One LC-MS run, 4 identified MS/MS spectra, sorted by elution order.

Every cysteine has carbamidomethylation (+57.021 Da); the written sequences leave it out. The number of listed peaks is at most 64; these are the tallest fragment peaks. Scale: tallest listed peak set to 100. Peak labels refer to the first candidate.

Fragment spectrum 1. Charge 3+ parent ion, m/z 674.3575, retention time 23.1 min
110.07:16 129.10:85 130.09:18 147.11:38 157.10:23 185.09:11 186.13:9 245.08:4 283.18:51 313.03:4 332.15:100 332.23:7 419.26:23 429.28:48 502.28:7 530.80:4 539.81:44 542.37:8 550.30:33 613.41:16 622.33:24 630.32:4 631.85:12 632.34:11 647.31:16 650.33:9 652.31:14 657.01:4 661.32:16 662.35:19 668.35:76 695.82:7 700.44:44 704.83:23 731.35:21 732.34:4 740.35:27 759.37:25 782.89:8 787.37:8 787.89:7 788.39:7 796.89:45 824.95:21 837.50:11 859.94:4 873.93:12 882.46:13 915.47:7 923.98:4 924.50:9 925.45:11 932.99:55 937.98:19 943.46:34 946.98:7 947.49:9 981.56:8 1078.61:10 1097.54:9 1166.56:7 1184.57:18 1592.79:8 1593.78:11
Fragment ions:
110.07,imm. H
129.10,a2
130.09,y1-NH3
147.11,y1
157.10,b2
185.09,internal-PS
186.13,internal-GK
283.18,internal-PGK
332.23,y3
419.26,y8++
429.28,y4
530.80,y11-H2O++
539.81,y11++
542.37,y5
613.41,y6
622.33,y18+++
630.32,b6
631.85,y13++
652.31,b13-H2O++
661.32,b13++
668.35,p-H2O+++
695.82,b14-H2O++
700.44,y7
704.83,b14++
731.35,b15-H2O++
740.35,b15++
759.37,b7
787.89,b16-H2O++
788.39,b16-NH3++
796.89,b16++
824.95,y16++
837.50,y8
873.93,b18++
882.46,y17++
915.47,a9
923.98,y18-H2O++
925.45,b9-H2O
932.99,y18++
937.98,b19++
943.46,b9
981.56,y10
1078.61,y11
1097.54,b11
1166.56,b12-H2O
1184.57,b12
1592.79,b16
1593.78,b16 isotope
Call: GVTDTREPSPGSHSALPGKK, 99%

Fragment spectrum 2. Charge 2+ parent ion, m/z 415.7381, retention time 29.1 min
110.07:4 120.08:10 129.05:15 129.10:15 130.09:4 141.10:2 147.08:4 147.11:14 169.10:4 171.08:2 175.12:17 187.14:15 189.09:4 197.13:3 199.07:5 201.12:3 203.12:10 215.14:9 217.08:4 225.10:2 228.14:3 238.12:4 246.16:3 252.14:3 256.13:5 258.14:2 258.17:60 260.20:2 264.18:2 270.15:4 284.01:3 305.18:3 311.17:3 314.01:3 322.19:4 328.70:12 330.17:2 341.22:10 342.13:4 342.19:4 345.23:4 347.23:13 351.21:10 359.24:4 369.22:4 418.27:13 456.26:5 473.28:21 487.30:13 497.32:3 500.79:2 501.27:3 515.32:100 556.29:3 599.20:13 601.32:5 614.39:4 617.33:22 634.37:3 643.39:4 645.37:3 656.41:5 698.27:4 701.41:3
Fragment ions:
129.10,y1-H2O
130.09,y1-NH3
141.10,internal-PA-CO
147.11,y1
169.10,internal-PA
189.09,a2
197.13,internal-VP
199.07,b2-H2O
201.12,y4-NH3++
217.08,b2
238.12,internal-PAS-H2O
256.13,internal-PAS
258.17,y5++
260.20,y2
347.23,y3
369.22,internal-PASL
418.27,y4
497.32,y5-H2O
515.32,y5
614.39,y6
701.41,y7
Call: ESVPASLK, 99%

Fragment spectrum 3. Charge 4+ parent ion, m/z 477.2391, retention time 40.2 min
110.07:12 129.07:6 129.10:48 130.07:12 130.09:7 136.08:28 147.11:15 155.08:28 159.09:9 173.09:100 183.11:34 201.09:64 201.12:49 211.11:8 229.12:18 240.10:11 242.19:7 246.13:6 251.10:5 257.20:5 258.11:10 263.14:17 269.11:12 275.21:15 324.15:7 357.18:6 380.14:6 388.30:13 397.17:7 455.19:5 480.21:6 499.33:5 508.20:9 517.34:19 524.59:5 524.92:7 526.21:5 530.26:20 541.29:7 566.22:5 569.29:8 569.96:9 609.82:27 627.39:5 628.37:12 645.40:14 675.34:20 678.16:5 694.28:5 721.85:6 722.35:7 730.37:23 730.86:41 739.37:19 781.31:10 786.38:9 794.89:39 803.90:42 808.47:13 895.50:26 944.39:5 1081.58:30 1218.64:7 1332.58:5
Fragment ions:
110.07,imm. H
129.10,y1-H2O
130.09,y1-NH3
136.08,imm. Y
147.11,y1
159.09,imm. W
173.09,a2
201.09,b2
201.12,internal-EV-CO
211.11,internal-EV-H2O
229.12,internal-EV
240.10,internal-EQ-H2O
242.19,internal-LK
251.10,internal-SY
257.20,y2-H2O
258.11,internal-EQ
269.11,internal-MH
275.21,y2
324.15,internal-HW
357.18,internal-VEQ
388.30,y3
397.17,internal-QMH
455.19,internal-MHW
499.33,y4-H2O
517.34,y4
526.21,internal-EQMH
541.29,y8++
569.29,y13+++
609.82,y9++
627.39,y5-H2O
628.37,y5-NH3
645.40,y5
675.34,y10++
730.37,y11-H2O++
730.86,y11-NH3++
739.37,y11++
794.89,y12-H2O++
803.90,y12++
808.47,y6
895.50,y7
1081.58,y8
1218.64,y9
Call: AEVEQMHWSYQELKK, 99%

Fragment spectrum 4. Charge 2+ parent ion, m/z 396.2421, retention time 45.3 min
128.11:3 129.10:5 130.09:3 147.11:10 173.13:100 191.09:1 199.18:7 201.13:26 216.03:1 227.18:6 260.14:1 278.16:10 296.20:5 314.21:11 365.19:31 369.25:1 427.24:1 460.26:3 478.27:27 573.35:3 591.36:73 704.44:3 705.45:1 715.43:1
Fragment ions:
129.10,y1-H2O
130.09,y1-NH3
147.11,y1
173.13,a2
199.18,internal-LL-CO
201.13,b2
227.18,internal-LL
260.14,y2-H2O
278.16,y2
296.20,b3-H2O
314.21,b3
365.19,y3
460.26,y4-H2O
478.27,y4
573.35,y5-H2O
591.36,y5
704.44,y6
Call: SLLLSMK, 99%

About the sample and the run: The sample was obtained from Homo sapiens. The proteins underwent trypsin digestion. For these spectra the fragmentation method was HCD.